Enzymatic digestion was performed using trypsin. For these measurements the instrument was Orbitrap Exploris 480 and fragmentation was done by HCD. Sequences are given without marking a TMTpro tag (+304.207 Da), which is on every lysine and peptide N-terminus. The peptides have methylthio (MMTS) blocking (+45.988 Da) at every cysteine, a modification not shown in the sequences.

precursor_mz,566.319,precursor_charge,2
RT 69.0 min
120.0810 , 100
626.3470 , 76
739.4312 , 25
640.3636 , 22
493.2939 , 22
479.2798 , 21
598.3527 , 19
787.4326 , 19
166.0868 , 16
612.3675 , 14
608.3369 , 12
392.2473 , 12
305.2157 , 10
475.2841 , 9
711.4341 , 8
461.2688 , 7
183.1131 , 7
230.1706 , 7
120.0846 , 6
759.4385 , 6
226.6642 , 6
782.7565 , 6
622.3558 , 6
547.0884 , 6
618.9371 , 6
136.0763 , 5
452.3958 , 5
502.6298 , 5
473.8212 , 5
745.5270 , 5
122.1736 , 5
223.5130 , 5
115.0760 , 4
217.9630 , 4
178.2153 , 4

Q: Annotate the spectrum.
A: 120.0810 (imm(F)), 626.3470 (b3+), 739.4312 (b4+), 479.2798 (b2+), 598.3527 (a3+), 166.0868 (y1+), 608.3369 (b3-H2O+), 392.2473 (b1+), 305.2157 (whole tag), 711.4341 (a4+), 461.2688 (b2-H2O+)

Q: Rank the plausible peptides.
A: SSFLQVF
ID confidence: 0.95
Alternative assignments: none

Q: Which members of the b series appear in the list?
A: b1, b2, b3 and b4.